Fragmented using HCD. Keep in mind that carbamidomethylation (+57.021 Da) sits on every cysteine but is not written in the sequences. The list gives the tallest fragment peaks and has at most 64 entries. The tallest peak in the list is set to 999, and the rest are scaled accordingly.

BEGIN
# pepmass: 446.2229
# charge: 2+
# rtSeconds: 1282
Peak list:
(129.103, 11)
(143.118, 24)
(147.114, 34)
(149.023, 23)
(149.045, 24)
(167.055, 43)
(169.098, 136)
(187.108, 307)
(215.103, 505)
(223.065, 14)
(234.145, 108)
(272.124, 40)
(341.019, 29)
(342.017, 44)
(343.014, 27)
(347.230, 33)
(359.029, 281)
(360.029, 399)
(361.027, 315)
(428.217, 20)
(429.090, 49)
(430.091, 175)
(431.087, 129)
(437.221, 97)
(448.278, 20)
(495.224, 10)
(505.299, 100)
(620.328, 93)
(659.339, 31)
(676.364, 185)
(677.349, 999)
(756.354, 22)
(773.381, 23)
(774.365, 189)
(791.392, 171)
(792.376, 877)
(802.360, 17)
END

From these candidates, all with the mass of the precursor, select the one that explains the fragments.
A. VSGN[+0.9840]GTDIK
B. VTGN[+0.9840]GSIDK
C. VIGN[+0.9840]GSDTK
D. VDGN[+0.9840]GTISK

(D)

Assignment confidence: 0.90
Fragment annotation: {"129.103": "y1-H2O", "147.114": "y1", "187.108": "a2", "215.103": "b2", "234.145": "y2", "272.124": "b3", "347.230": "y3", "437.221": "precursor-H2O^2", "448.278": "y4", "505.299": "y5", "620.328": "y6", "659.339": "y7-H2O", "677.349": "y7", "774.365": "y8-H2O", "792.376": "y8"}